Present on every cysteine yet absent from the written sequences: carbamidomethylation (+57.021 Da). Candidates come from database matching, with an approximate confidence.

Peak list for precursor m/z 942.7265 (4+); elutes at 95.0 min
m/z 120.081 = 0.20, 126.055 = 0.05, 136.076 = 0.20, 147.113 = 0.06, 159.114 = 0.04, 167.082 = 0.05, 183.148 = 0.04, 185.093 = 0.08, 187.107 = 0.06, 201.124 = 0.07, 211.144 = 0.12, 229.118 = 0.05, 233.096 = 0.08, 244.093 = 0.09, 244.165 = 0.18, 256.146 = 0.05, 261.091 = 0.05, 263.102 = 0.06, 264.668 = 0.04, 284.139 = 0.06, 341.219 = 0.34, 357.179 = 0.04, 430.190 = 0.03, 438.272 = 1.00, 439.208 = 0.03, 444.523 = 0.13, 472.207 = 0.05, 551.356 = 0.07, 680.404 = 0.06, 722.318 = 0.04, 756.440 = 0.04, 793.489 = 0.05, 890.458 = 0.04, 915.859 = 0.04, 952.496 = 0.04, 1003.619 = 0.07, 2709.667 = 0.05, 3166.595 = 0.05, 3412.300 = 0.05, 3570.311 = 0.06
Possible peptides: {"EMPWTGPNSLVSVQDLDFIVEYDEPLIELPPPK": "probable, 90%"}
Chemical formula: C174H263N37O54S
Theoretical neutral mass: 3766.8692 Da
Backbone bonds with an ion: 9 of 32
Source protein: 4-hydroxybutyrate CoA-transferase (HMPREF9195_01873, A0AA87NTL5)
Residues: 158-190
Measured neutral mass: 3766.877 Da
Peaks accounted for: imm. F at 120.081 | imm. Y at 136.076 | y1 at 147.113 | internal VS-CO at 159.114 | internal PL-CO at 183.148 | internal VS at 187.107 | internal SL at 201.124 | internal PL at 211.144 | internal DL at 229.118 | a2 at 233.096 | internal QD at 244.093 | y2 at 244.165 | internal PW-CO at 256.146 | b2 at 261.091 | internal DF at 263.102 | internal PW at 284.139 | y3 at 341.219 | internal QDL at 357.179 | y4 at 438.272 | internal QDLD at 472.207 | y5 at 551.356 | y6 at 680.404 | y7 at 793.489 | y9 at 1003.619

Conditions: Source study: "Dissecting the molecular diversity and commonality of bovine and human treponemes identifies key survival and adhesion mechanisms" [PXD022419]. Recorded for this sample: material: cell pellet. The digesting enzyme was trypsin. Spectrometer: Q Exactive.